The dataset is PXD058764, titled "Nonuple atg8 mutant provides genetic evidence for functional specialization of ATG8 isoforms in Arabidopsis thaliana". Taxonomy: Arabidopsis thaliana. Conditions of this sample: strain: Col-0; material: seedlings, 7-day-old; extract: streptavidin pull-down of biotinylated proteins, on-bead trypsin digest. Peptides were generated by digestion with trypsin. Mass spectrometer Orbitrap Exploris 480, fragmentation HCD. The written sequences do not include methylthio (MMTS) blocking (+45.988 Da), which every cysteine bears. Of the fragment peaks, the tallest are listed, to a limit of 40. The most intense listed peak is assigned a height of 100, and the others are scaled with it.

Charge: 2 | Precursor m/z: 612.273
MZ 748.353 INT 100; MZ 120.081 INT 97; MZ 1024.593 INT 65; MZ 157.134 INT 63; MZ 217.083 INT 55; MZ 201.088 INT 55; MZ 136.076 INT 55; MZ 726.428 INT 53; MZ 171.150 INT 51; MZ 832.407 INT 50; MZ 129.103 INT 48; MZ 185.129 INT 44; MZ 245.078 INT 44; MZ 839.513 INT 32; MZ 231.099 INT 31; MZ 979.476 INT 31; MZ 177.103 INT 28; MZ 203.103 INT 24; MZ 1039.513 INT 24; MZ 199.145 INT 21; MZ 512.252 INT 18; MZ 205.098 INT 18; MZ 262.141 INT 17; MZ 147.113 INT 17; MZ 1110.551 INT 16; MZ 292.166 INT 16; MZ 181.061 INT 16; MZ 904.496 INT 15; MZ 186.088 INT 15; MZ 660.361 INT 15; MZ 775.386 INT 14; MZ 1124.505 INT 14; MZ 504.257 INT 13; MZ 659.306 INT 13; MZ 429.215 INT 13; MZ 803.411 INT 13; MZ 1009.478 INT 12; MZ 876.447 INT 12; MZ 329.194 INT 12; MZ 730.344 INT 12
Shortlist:
- DEFGDGELVDK, 99%
Calculated monoisotopic mass: 1222.5354 Da
Intensity explained: 31%
Annotation: 147.113 -> y1, 262.141 -> y2, 660.361 -> y6, 775.386 -> y7, 832.407 -> y8, 979.476 -> y9, 245.078 -> b2, 129.103 -> y1-H2O, 217.083 -> a2, 120.081 -> Imm-F